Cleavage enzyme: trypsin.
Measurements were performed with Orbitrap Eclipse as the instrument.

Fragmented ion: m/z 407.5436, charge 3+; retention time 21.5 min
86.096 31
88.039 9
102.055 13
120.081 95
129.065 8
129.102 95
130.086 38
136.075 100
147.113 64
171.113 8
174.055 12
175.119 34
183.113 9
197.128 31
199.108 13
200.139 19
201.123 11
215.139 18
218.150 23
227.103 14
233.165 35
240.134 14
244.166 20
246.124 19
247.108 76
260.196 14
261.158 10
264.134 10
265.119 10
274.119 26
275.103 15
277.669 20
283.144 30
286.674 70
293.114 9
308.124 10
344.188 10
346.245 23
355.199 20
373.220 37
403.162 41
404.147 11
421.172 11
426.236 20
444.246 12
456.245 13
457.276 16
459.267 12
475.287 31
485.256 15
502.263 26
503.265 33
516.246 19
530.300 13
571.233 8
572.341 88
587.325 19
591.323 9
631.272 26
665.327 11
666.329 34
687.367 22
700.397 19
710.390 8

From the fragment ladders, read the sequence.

The 3+ precursor ion, m/z 407.5436, has neutral mass 1219.609 Da.

With water plus a proton (19.018) as the starting point, the y ladder from the C-terminus reads:
y1 147.113: +128.095 = K
y2 218.150: +71.037 = A
y3 346.245: +128.095 = K
y4 475.287: +129.042 = E
y5 572.341: +97.054 = P
y6 687.367: +115.026 = D
Mass difference, last y ion to MH+: 533.25 = a gap (residues unknown)

So far the sequence reads <533.25>DPEKAK, with masses in place of the unread parts.

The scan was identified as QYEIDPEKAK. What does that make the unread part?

QYEI weighs 533.249, for the gap of 533.25.
Its calculated mass is 1219.608 Da, and the precursor gives 1219.609.

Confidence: 99%
Peak labels:
ion	m/z
y1	147.113
y2	218.150
y3	346.245
y4	475.287
y5	572.341
y5(2+)	286.674
y6	687.367
y6(2+)	344.188
b3	421.172
y1-H2O	129.102
y1-NH3	130.086
y2-H2O	200.139
y2-NH3	201.123
y4-H2O	457.276
y5-H2O(2+)	277.669
y8-H2O(2+)	456.245
b2-H2O	274.119
b2-NH3	275.103
b3-H2O	403.162
b3-NH3	404.147
b4-H2O	516.246
b5-H2O	631.272
a2	264.134
internal PE-CO	199.108
internal PE	227.103
internal YE-CO	265.119
internal YE	293.114
internal PEK	355.199
internal PEKA	426.236
L/I immonium	86.096
D immonium	88.039
E immonium	102.055
Y immonium	136.075